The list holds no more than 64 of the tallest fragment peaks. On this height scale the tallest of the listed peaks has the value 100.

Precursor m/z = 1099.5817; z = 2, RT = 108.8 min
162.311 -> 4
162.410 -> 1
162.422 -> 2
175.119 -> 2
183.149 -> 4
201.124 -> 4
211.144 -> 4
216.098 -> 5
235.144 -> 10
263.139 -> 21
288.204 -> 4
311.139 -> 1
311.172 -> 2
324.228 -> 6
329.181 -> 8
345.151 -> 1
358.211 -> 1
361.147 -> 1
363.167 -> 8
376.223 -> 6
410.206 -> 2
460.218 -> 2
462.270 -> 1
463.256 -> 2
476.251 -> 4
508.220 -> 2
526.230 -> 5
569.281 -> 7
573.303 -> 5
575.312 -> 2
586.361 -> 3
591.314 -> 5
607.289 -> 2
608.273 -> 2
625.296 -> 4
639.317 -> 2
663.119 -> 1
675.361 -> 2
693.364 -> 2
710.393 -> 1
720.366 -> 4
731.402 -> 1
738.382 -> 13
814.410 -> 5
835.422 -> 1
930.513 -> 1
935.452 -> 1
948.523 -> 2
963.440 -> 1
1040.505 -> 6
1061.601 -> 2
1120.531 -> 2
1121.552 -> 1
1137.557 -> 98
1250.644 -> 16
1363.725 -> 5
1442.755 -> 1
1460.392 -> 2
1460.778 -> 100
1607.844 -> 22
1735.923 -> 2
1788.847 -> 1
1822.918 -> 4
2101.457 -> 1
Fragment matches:
175.119	y_1
183.149	internal PI-28
201.124	internal IS
211.144	internal PI
216.098	internal SQ
235.144	a_2
263.139	b_2
288.204	y_2
311.139	internal FY
311.172	internal ISQ-18
324.228	internal PIL
329.181	internal ISQ
358.211	b_3-18
363.167	internal SQF
376.223	b_3
460.218	internal SQFP
463.256	b_4
476.251	internal ISQF
569.281	y_9^2
573.303	b_5-18
591.314	b_5
720.366	b_6-18
738.382	b_6
814.410	y_6
930.513	b_8-18
948.523	b_8
1040.505	y_8
1061.601	b_9
1120.531	y_9-17
1137.557	y_9
1250.644	y_10
1363.725	y_11
1460.778	y_12
1607.844	y_13
Sequences that fit:
#1 YVISQFPILPPEFYSELR (prob. 99%)
Modifications: none
Mass error: +1.3 ppm
Bonds covered: 12 of 17
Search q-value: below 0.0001
Protein match: site-specific DNA-methyltransferase (adenine-specific) (Pden_1525, A1B281)
Protein's organism: Paracoccus denitrificans

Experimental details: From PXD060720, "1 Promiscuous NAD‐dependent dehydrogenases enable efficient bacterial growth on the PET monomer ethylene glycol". Species of origin: Paracoccus denitrificans SD1. Experimental condition: material: cells. Digestion protease: trypsin. Data were collected with HCD fragmentation on Orbitrap Exploris 480.